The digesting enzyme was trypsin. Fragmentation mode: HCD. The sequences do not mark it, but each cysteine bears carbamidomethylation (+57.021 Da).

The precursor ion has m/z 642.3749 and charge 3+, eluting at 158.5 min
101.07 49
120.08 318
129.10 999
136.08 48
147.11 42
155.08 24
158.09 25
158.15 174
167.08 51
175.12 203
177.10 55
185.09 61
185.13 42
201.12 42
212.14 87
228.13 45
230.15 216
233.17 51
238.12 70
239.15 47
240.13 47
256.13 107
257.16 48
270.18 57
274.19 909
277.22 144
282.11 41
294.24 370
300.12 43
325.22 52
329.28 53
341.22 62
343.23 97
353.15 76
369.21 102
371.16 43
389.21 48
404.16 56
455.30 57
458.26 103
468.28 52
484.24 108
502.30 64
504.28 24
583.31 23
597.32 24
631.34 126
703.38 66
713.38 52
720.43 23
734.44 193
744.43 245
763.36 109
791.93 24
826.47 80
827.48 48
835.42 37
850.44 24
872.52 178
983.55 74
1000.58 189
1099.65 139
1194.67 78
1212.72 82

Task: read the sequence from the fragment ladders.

The 3+ precursor at m/z 642.3749 corresponds to a neutral mass of 1924.103 Da.

y series, C-terminal end first, starting from the mass of water plus a proton (19.018):
y1 175.12: +156.10 = R
y2 274.19: +99.07 = V
y3 389.21: +115.02 = D
y4 502.30: +113.09 = L/I
y5 631.34: +129.04 = E
y6 744.43: +113.09 = L/I
y7 872.52: +128.09 = K
y8 1000.58: +128.06 = Q
y9 1099.65: +99.07 = V
y10 1212.72: +113.07 = L/I
The whole peptide (MH+) lies 712.39 above the last y ion, matching a gap, not read here

b ladder, read from the N-terminal end, beginning with a proton (1.007):
b2 230.15: +229.14 = maybe K + T; order not shown
b3 343.23: +113.08 = L/I
b4 458.26: +115.03 = D
b 713.38: +255.12 = a gap, not read here
b 826.47: +113.09 = L/I

Result: [229.14]LD[255.12]LVQKLELDVR, incomplete where a mass is shown. Mass does not tell L from I, so L stands for either.

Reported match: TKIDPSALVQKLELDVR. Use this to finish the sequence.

229.14 = TK (calculated 229.143)
255.12 = PSA (calculated 255.122)
Peptide mass: 1924.099 Da (calculated).

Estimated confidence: high
Fragment annotation: 101.07 imm. Q | 158.09 y(1)-NH3 | 167.08 int(PS-H2O) | 175.12 y(1) | 185.09 int(PS) | 185.13 int(AL) | 212.14 b(2)-H2O | 228.13 int(VQ) | 230.15 b(2) | 238.12 int(PSA-H2O) | 256.13 int(PSA) | 257.16 y(2)-NH3 | 274.19 y(2) | 282.11 int(DPS-H2O) | 300.12 int(DPS) | 325.22 b(3)-H2O | 341.22 int(LVQ) | 343.23 b(3) | 369.21 int(PSAL) | 371.16 int(DPSA) | 389.21 y(3) | 458.26 b(4) | 468.28 int(PSALV) | 502.30 y(4) | 631.34 y(5) | 713.38 b(7) | 734.44 y(13)++ | 744.43 y(6) | 826.47 b(8) | 872.52 y(7) | 983.55 y(8)-NH3 | 1000.58 y(8) | 1099.65 y(9) | 1212.72 y(10)